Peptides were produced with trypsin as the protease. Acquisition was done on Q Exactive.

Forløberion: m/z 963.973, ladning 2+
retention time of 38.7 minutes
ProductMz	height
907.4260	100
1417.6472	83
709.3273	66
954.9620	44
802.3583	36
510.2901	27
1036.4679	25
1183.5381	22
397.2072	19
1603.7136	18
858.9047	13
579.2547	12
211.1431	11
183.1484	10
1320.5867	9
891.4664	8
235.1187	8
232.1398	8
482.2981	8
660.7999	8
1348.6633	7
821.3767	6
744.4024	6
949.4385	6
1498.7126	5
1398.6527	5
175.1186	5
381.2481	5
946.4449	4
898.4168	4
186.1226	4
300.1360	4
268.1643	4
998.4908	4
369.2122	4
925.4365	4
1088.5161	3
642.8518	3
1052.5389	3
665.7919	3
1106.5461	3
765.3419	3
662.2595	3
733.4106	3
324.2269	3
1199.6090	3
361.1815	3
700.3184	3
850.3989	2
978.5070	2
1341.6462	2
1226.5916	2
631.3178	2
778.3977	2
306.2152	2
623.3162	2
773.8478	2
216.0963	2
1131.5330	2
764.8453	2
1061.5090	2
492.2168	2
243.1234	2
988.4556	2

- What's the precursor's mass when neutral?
  1925.931 Da. Working: subtract the proton mass 1.00728 from the m/z, then multiply by 2.

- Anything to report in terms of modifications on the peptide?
  No, none to report.

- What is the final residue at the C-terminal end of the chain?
  R, arginine.

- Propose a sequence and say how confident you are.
    IPIGEPHFSQLESMEGR, probability 99%

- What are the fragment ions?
  907.4260 is y16++; 1417.6472 is y12; 709.3273 is y12++; 954.9620 is parent-H2O++; 802.3583 is y14++; 510.2901 is b5; 1036.4679 is y9; 1183.5381 is y10; 397.2072 is int(PIGE); 1603.7136 is y14; 858.9047 is y15++; 579.2547 is y5; 211.1431 is b2; 183.1484 is a2; 1320.5867 is y11; 891.4664 is b8; 235.1187 is int(PH); 232.1398 is y2; 482.2981 is a5; 660.7999 is y11++; 821.3767 is y7; 744.4024 is b7; 949.4385 is y8; 175.1186 is y1; 381.2481 is b4; 898.4168 is y16-H2O++; 268.1643 is int(PIG); 1106.5461 is b10; 765.3419 is y13-NH3++; 324.2269 is b3; 361.1815 is y3; 700.3184 is y12-H2O++; 978.5070 is b9; 631.3178 is int(PIGEPH); 306.2152 is b3-H2O; 773.8478 is y13++; 216.0963 is int(SQ); 764.8453 is y13-H2O++; 492.2168 is y4

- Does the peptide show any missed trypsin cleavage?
  No missed cleavages.

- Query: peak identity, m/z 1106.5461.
  The annotation at m/z 1106.5461 is b10, which stands for the first 10 residues (IPIGEPHFSQ), charge 1+.

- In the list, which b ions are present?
  b2, b3, b4, b5, b7, b8, b9 and b10.